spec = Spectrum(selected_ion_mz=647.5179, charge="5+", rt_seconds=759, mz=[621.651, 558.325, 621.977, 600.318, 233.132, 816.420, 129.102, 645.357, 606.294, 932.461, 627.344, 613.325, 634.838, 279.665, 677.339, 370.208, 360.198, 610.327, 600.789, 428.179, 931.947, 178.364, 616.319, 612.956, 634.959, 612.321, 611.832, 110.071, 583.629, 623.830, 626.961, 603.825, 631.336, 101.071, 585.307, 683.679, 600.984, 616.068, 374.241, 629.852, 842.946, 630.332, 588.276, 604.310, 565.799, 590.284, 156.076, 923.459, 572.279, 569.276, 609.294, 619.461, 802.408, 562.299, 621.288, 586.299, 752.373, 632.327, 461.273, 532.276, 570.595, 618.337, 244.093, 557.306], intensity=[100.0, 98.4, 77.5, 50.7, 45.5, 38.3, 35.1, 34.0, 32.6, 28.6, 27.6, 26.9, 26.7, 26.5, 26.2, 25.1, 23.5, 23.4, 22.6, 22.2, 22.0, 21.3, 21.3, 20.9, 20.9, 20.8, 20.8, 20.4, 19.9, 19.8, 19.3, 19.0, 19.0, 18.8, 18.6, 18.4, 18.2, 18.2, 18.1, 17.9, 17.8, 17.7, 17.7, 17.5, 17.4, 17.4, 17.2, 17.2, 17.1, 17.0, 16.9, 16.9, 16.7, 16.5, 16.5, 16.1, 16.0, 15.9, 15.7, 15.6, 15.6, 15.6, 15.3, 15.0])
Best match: M(ox)IVIHHKGGQAHHGTQNPSQDQGNSPSGKGL
Confidence in the match: 0.90
Mods: oxidation on M1; Chemical formula: C134H213N47O45S; Calculated mass: 3232.5544 Da; Precursor error: -0.4 ppm; Intensity explained: 37%; Cleavages seen: 8 of 30; From protein: Semenogelin-2 (SEMG2, Q02383); Measured neutral mass: 3232.553 Da; Specificity: one end was not made by the enzyme; Order not fixed by the main ion series: M1-V3, I4-Q16, P18-Q22, G23-N24, G28-L31
Peak assignments:
  101.071 imm. Q
  110.071 imm. H
  233.132 a2
  279.665 y6 2+
  360.198 b3
  370.208 int(PSGK)
  374.241 y4
  428.179 int(PSQD)
  461.273 y5
  558.325 y6
  583.629 b16 3+
  586.299 b11-NH3 2+
  621.651 b17 3+
  627.344 y7-H2O
  645.357 y7
  802.408 b15-NH3 2+
  816.420 y9
  923.459 b17-NH3 2+

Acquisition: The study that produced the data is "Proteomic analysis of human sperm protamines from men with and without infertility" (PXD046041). Sample species: Homo sapiens. Recorded for this sample: material: sperm; extract: acid-extracted protamines, gel bands of protamine 1 and 2. Digestion: chymotrypsin. The instrument was Orbitrap Fusion Lumos.